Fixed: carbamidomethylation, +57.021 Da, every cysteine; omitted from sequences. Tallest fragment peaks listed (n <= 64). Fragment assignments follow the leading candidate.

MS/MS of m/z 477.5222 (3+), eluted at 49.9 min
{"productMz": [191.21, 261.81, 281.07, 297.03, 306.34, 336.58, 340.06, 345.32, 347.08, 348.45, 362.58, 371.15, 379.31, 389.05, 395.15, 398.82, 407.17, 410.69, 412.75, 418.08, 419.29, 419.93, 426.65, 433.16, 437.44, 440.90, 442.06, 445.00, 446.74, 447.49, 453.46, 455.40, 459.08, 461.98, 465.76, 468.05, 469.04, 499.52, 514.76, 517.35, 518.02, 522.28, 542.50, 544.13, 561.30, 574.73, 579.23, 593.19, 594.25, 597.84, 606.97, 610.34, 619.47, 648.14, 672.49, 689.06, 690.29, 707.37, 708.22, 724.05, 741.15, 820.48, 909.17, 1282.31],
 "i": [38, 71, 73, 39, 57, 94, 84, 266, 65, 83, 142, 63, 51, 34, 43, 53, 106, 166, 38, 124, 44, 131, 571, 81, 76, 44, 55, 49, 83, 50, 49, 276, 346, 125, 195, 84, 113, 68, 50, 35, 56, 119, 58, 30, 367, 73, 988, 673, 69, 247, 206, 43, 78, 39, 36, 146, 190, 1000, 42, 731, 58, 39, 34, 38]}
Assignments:
| m/z | ion |
|---|---|
| 191.21 | a2 |
| 261.81 | y4^2 |
| 345.32 | y6-H2O^2 |
| 347.08 | b3 |
| 362.58 | b6^2 |
| 407.17 | y3 |
| 410.69 | y7-H2O^2 |
| 418.08 | b7-H2O^2 or b7-NH3^2 |
| 419.93 | y7^2 |
| 426.65 | b7^2 |
| 455.40 | b8^2 |
| 461.98 | b4 |
| 522.28 | y4 |
| 561.30 | y5-H2O |
| 579.23 | y5 |
| 593.19 | b5 |
| 594.25 | b5 13C |
| 597.84 | y10-H2O^2 |
| 606.97 | y10^2 |
| 672.49 | y11^2 |
| 690.29 | y6-NH3 |
| 707.37 | y6 |
| 708.22 | y6 13C |
| 724.05 | b6 |
| 909.17 | b8 |
Interpretation: SMQDMMQGDTMR
Match confidence: 99%
Next best: none
Theoretical neutral mass: 1429.5458 Da
Bond coverage: 9 of 11
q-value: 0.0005
Precursor neutral mass: 1429.545 Da
Cleavage: one end was not made by the enzyme
Order taken from the database: T10-R12

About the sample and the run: organism=Nephila pilipes. Recorded for this sample: material: dragline silk. Proteolytic enzyme: trypsin. The data come from LTQ Orbitrap. Fragment masses are of low resolution, good to about 0.5 m/z.